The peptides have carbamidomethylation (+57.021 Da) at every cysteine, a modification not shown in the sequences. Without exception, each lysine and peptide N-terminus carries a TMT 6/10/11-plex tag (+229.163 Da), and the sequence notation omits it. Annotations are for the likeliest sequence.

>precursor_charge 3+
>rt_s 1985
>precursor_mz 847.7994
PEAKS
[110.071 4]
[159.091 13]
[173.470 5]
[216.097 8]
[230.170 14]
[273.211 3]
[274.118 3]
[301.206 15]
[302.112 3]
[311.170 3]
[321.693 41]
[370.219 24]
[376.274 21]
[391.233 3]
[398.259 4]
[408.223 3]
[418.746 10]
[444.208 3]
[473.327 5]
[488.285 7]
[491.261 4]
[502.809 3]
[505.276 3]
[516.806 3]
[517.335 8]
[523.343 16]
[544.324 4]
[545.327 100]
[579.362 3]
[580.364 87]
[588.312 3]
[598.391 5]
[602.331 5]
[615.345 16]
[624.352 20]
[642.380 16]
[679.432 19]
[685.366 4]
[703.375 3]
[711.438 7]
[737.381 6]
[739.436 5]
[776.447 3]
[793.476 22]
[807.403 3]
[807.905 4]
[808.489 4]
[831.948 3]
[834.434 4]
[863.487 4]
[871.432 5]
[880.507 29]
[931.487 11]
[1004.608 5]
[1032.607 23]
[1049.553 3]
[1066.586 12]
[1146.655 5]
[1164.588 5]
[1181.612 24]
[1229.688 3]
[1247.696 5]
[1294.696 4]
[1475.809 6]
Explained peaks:
| m/z | ion |
|---|---|
| 376.27 | y1 |
| 523.34 | y2 |
| 580.36 | y3 |
| 679.43 | y4 |
| 793.48 | y5 |
| 880.51 | y6 |
| 1066.59 | y7 |
| 1181.61 | y8 |
| 1294.70 | y9 |
| 301.21 | b1 |
| 398.26 | b2 |
| 545.33 | b3 |
| 642.38 | b4 |
| 739.44 | b5 |
| 1032.61 | b8 |
| 1146.66 | b9 |
| 1247.70 | b10 |
| 1475.81 | b12 |
| 776.45 | y5-NH3 |
| 863.49 | y6-NH3 |
| 1049.55 | y7-NH3 |
| 1164.59 | y8-NH3 |
| 1229.69 | b10-H2O |
| 273.21 | a1 |
| 517.34 | a3 |
| 711.44 | a5 |
| 1004.61 | a8 |
| 216.10 | NT internal |
| 274.12 | WS internal |
| 302.11 | DW internal |
| 311.17 | PVN internal |
| 391.23 | PPPV internal |
| 408.22 | PPVN internal |
| 444.21 | NTID internal |
| 488.29 | PPPPV internal |
| 505.28 | PPPVN internal |
| 602.33 | PPPPVN internal |
| 159.09 | W immonium |
| 230.17 | whole tag |
Ranked matches: {"APFPPPPVNTIDWSNVGFK": "99%"}
PTMs: only the fixed ones
Formula: C116[13C]8H183N25[15N]2O30
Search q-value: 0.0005
Protein: Branched-chain amino acid aminotransferase-like protein (CTHT_0055720, G0SC31)
Residues: 2-20
Taxon: Chaetomium thermophilum
Residues whose order the peaks leave open: P6-V8

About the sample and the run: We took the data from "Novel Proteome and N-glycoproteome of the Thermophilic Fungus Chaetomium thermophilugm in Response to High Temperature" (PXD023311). Sample organism: Thermochaetoides thermophila. Protein cleavage by trypsin. The fragmentation method was HCD, and the measurements were made on Q Exactive Plus.